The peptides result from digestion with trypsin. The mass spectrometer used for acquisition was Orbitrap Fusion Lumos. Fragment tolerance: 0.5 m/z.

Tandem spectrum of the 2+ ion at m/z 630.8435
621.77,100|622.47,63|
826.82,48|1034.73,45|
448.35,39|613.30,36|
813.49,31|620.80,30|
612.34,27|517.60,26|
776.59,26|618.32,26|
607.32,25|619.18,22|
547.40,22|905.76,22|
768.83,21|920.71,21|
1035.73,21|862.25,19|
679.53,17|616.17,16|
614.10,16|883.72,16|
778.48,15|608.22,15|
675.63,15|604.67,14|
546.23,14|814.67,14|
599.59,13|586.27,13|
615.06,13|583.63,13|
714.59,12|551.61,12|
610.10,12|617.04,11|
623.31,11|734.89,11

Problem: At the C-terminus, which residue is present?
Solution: Arginine (R)

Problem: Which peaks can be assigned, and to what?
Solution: [(448.35, "y4"), (547.40, "y5 +V"), (675.63, "y6 +Q"), (776.59, "y7 +T"), (905.76, "y8 +E"), (1034.73, "y9 +E"), (586.27, "b5"), (714.59, "b6 +Q"), (813.49, "b7 +V"), (621.77, "parent-H2O++"), (814.67, "b7 13C"), (1035.73, "y9 13C")]

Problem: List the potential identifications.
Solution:
* LLEETQVSVSR [99%]

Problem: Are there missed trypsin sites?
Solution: No, none.